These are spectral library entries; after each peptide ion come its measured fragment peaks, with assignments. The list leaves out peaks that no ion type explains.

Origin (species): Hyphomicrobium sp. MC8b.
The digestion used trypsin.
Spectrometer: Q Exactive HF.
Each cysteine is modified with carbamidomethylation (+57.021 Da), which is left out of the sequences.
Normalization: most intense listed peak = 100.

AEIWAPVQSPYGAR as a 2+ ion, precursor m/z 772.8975
136.08	7	imm Y
141.10	6	AP-CO internal
158.09	2	y1-NH3
159.09	21	imm W
169.10	3	AP internal
169.13	7	PV-CO internal
173.09	9	a2
175.12	13	y1
197.13	8	PV internal
200.14	3	VQ-CO internal
201.09	25	b2
228.13	11	VQ internal
243.13	2	EI internal
258.12	6	WA internal
272.17	3	IW-CO internal
300.17	7	IW internal
314.17	12	b3
325.19	3	PVQ internal
371.20	2	IWA internal
472.25	2	a4
487.76	3	y9^2
500.25	8	b4
546.27	2	y5-NH3
563.29	9	y5
650.32	9	y6
778.38	13	y7
877.45	6	y8
957.48	6	y9-NH3
974.50	100	y9
1045.55	30	y10
1231.62	11	y11
Match probability: 99%

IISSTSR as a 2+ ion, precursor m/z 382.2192
74.06	1	imm T
86.10	100	imm L/I
112.09	3	imm R-NH3
158.09	4	y1-NH3
175.12	9	y1
189.09	1	ST internal
199.18	32	a2
227.17	3	b2
245.12	5	y2-NH3
262.15	1	y2
346.17	3	y3-NH3
363.20	1	y3
450.23	3	y4
519.25	3	y5-H2O
520.23	2	y5-NH3
537.26	35	y5
650.35	4	y6
Match probability: 99%

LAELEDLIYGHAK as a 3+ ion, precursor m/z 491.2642
102.06	31	imm E
110.07	86	imm H
129.10	44	y1-H2O
130.09	18	y1-NH3
136.08	71	imm Y
147.11	21	y1
157.13	69	a2
167.09	18	GH-CO internal
173.09	23	AE-CO internal
181.11	6	HA-CO internal
185.13	55	b2
195.09	34	GH internal
201.09	39	AE internal
201.12	11	y2-NH3
209.10	37	HA internal
215.14	55	EL-CO internal
217.08	6	ED-CO internal
218.15	28	y2
225.12	30	EL-H2O internal
229.12	9	DL internal
243.13	21	EL internal
245.08	35	ED internal
266.12	24	GHA internal
314.17	34	b3
355.21	33	y3
358.15	100	YGH internal
412.23	49	y4
429.19	32	YGHA internal
471.24	7	IYGH internal
575.29	76	y5
688.38	39	y6
801.46	9	y7
1045.53	8	y9
Match probability: 99%

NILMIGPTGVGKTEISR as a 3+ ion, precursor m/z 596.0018
127.09	4	GP-CO internal
155.08	5	GP internal
159.08	9	TG internal
175.12	15	y1
186.12	3	GK internal
200.14	100	a2
217.14	30	LM-CO internal
228.13	35	b2
238.12	3	GPT-H2O internal
245.13	16	LM internal
256.13	6	GPT internal
262.15	4	y2
341.22	23	b3
375.24	4	y3
504.28	19	y4
524.29	3	y10^2
572.82	14	y11^2
592.32	4	y12-H2O^2
601.33	38	y12^2
605.32	14	y5
657.87	5	y13^2
723.38	4	y14^2
790.44	48	y7
889.50	13	y8
946.53	21	y9
1047.58	15	y10
1144.63	16	y11
1201.66	33	y12
1314.74	5	y13
Match probability: 99%

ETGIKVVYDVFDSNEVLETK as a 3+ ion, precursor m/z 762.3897
171.11	10	GI internal
201.12	27	EV-CO internal
202.08	19	SN internal
203.07	18	DS internal
213.09	25	b2-H2O
213.16	10	VL internal
229.12	10	EV internal
230.15	21	y2-H2O
235.11	17	FD-CO internal
243.13	26	LE internal
244.09	29	NE internal
248.16	93	y2
263.10	30	FD internal
279.10	40	YD internal
288.12	10	b3
331.12	25	SNE internal
343.16	18	NEV internal
359.19	77	y3-H2O
377.20	46	y3
378.17	23	VYD internal
446.15	24	DSNE internal
490.29	100	y4
589.35	42	y5
610.36	63	b6-H2O
628.37	40	b6
709.42	50	b7-H2O
718.40	25	y6
727.44	34	b7
832.44	28	y7
890.49	10	b8
919.47	64	y8
987.52	45	b9-H2O
1005.52	89	b9
1034.50	77	y9
1086.58	10	b10-H2O
1104.60	31	b10
1181.57	37	y10
Match probability: 99%